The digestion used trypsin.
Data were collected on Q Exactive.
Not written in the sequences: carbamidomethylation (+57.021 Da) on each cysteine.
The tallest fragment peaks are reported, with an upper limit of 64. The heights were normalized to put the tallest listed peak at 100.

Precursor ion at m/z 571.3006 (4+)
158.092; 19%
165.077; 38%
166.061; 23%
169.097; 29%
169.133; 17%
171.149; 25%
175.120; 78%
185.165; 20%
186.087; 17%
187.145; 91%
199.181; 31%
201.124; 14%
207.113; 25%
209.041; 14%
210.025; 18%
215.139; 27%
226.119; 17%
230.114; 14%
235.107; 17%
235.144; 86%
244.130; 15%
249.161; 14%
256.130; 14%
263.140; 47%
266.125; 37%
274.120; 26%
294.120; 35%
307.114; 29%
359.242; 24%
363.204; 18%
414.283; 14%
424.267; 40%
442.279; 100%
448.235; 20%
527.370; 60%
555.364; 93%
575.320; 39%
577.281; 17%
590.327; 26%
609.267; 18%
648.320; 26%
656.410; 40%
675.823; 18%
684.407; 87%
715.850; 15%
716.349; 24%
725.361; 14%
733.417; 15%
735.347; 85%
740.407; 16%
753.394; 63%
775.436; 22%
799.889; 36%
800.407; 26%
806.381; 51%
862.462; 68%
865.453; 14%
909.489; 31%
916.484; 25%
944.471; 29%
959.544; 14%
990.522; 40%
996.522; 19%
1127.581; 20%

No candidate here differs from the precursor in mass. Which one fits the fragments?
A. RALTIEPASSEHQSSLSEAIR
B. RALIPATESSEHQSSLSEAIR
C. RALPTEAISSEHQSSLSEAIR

Option A, RALTIEPASSEHQSSLSEAIR.

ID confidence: 0.99
Assignments: 158.092 (y1-NH3), 175.120 (y1), 256.130 (PAS internal), 359.242 (y3), 414.283 (a4), 424.267 (b4-H2O), 442.279 (b4), 527.370 (a5), 555.364 (b5), 575.320 (y5), 609.267 (PASSEH internal), 656.410 (a6), 684.407 (b6), 715.850 (y13 2+), 716.349 (y13 2+ 13C), 775.436 (y7), 799.889 (y15 2+), 862.462 (y8), 990.522 (y9), 1127.581 (y10)